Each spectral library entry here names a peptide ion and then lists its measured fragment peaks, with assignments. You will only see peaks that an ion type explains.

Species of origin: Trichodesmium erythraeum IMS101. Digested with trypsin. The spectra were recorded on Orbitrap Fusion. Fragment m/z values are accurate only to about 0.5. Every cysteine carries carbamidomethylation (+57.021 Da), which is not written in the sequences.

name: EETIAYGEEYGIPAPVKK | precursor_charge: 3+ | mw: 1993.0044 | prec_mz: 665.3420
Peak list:
639.40=100.0 [y6]
640.37=51.0 [y6 13C]
471.32=44.6 [y4]
809.45=33.2 [y8]
342.16=22.0 [b3-H2O]
810.43=19.9 [y8 13C]
972.49=18.3 [y9]
275.28=16.6 [y2]
472.32=15.4 [y4 13C]
455.20=14.2 [b4-H2O]
259.10=11.7 [b2]
1287.58=10.8 [y12]
752.39=10.6 [y7]
542.29=10.0 [y5]
1101.55=9.9 [y10]
526.18=8.9 [b5-H2O]
761.79=8.0 [y14^2+]
360.12=6.0 [b3]
320.23=5.5 [y6^2+]
621.29=5.4 [y6-H2O]
725.82=4.4 [y13^2+]
ID confidence: 0.99